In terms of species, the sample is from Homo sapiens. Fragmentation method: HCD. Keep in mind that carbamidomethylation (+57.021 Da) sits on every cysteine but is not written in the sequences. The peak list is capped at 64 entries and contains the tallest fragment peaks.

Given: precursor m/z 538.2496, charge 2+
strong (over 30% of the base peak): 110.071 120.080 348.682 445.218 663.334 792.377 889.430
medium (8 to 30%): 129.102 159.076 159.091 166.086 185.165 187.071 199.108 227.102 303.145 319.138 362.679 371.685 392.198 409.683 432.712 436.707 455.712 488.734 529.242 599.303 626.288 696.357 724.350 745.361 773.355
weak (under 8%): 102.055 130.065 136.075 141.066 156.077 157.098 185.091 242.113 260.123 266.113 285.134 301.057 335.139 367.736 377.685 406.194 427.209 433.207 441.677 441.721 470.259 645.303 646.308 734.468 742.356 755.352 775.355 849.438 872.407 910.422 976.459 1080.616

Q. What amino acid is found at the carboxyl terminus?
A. F, phenylalanine.

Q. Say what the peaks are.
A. 166.086 y1 +F, 303.145 y2 +H, 663.334 y5 +GRF, 792.377 y6 +E, 889.430 y7 +P, 445.218 y7++, 976.459 y8 +S, 488.734 y8++, 187.071 b2 +[Acetyl]-GS, 626.288 b6, 773.355 b7 +F, 910.422 b8 +H, 455.712 b8++, 285.134 y2-H2O, 646.308 y5-NH3, 775.355 y6-NH3, 872.407 y7-NH3, 436.707 y7-NH3++, 266.113 b3-H2O, 755.352 b7-H2O, 159.076 a2, 745.361 a7, 529.242 precursor-H2O++, 157.098 internal-SP-CO, 185.091 internal-SP, 199.108 internal-PE-CO, 227.102 internal-PE, 724.350 internal-PEGRFH, 102.055 Imm-E, 110.071 Imm-H, 120.080 Imm-F

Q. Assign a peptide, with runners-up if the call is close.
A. [Acetyl]-GSPEGRFHF [almost certain, 99%]

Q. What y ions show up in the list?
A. y1, y2, y5, y6, y7 and y8.